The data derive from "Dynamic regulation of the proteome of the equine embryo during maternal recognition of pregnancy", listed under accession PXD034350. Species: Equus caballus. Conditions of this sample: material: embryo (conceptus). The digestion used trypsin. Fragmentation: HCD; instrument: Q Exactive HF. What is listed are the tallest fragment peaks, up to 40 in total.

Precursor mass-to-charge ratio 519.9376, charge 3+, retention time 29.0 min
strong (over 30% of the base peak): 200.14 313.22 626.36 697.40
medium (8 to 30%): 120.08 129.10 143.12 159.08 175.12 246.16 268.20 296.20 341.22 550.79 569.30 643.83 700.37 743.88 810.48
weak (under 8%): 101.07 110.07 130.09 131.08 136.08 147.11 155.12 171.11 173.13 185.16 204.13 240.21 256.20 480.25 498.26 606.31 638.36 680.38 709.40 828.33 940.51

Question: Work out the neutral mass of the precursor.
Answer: Result 1556.791 Da; calc: (m/z − 1.00728) × 3.

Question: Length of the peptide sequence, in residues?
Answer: The peptide is 13 residues long.

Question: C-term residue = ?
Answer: R (arginine).

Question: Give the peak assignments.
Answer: y10 2+ at 643.83; y11 2+ at 700.37; y2 at 246.16; y9 2+ at 550.79; b2 at 159.08; y1 at 175.12; y12 2+ at 743.88; a2 at 131.08

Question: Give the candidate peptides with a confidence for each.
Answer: ASLE[+57.0215]NNLREVEAR, 85%

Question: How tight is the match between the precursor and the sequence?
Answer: We calculate m/z 519.9375, so the error is +0.2 ppm.

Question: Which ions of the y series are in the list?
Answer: y1, y2, y9, y10, y11 and y12.

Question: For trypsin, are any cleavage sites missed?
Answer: Count: 1. Location: after R8.